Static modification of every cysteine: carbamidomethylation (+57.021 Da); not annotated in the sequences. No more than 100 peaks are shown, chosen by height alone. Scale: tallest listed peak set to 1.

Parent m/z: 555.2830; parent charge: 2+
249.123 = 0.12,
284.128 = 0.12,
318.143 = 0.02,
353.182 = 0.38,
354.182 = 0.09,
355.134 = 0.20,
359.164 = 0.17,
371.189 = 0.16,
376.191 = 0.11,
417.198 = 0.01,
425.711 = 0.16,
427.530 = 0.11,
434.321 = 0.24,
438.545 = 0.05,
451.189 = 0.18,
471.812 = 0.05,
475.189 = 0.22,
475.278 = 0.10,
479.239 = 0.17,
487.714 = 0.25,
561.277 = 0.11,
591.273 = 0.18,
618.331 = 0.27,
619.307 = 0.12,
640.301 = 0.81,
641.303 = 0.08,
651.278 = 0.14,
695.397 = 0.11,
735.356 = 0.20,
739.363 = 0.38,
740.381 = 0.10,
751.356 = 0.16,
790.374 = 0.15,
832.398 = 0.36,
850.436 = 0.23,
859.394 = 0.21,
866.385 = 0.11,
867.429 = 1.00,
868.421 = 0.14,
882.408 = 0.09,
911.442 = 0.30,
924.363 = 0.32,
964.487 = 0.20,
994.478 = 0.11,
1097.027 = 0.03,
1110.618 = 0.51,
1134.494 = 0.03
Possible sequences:
1. EIQVYTNSR (confidence 98%)
Modified residues: none
Monoisotopic mass: 1108.5513 Da
Precursor error: +0.1 ppm
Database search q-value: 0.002
Precursor neutral mass: 1108.551 Da
Residues the ladder does not order: E1-I2, Y5-T6, N7-R9
Fragment assignments: 353.18 is b3-H2O, 354.18 is b3-H2O isotope, 359.16 is y3-NH3, 371.19 is b3, 376.19 is y3, 640.30 is y5, 641.30 is y5 isotope, 739.36 is y6, 867.43 is y7

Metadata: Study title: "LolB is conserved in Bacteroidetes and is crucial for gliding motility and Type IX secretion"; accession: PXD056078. This one is from Flavobacterium johnsoniae. For digestion, trypsin was used. Instrument: timsTOF Pro.